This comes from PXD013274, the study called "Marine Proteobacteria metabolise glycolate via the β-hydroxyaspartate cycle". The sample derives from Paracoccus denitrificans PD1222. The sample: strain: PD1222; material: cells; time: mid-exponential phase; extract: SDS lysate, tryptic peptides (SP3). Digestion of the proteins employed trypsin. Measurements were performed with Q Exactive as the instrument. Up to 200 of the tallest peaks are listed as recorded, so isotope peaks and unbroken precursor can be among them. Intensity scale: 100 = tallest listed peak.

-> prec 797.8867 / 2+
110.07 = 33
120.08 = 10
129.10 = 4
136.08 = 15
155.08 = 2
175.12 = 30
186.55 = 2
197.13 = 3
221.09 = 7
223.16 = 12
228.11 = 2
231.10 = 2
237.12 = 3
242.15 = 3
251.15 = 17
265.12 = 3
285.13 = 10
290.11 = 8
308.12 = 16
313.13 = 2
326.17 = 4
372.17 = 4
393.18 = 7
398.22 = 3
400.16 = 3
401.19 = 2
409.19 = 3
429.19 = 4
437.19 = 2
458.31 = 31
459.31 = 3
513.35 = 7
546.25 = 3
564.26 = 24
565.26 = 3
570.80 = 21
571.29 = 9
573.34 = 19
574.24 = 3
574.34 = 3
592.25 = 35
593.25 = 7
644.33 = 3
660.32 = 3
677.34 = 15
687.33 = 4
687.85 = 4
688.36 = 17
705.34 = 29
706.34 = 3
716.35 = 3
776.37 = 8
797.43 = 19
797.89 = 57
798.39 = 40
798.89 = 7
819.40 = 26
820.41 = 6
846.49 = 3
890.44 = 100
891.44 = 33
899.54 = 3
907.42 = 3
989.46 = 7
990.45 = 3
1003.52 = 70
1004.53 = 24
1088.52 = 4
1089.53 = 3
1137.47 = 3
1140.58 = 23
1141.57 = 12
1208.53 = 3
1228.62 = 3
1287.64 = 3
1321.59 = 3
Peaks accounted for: 890.44 = y8, 1003.52 = y9, 797.89 = p²⁺, 798.39 = p²⁺ isotope, 592.25 = b5, 110.07 = imm(H), 891.44 = y8 isotope, 458.31 = y4, 175.12 = y1, 705.34 = b6, 819.40 = y7, 1004.53 = y9 isotope, 564.26 = a5, 1140.58 = y10, 570.80 = y10²⁺, 573.34 = y5, 688.36 = y6, 251.15 = int. HL, 308.12 = b3, 136.08 = imm(Y), 677.34 = a6, 223.16 = int. HL-CO, 285.13 = int. FH, 120.08 = imm(F), 571.29 = y10²⁺ isotope, 776.37 = b7, 290.11 = b3-H2O, 221.09 = b2, 798.89 = p²⁺ 2nd isotope, 593.25 = b5 isotope, 820.41 = y7 isotope, 429.19 = int. GSFH, 687.85 = y12²⁺, 372.17 = int. SFH, 687.33 = b6-H2O, 716.35 = y13²⁺, 459.31 = y4 isotope, 398.22 = int. FHL, 574.24 = b5-H2O, 644.33 = y11²⁺, 907.42 = b8, 1287.64 = y11, 574.34 = y5 isotope, 565.26 = a5 isotope, 1137.47 = b10, 1321.59 = b12, 706.34 = b6 isotope, 437.19 = b4-H2O
What it could be: {"YGSFHLAMDDALVR": "near certain, 99%"}
Modified residues: none | Calculated mass: 1593.7610 Da | Mass error: -1.3 ppm | Bonds covered: 12 of 13 | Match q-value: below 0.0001 | Organism: Paracoccus denitrificans | Observed mass: 1593.759 Da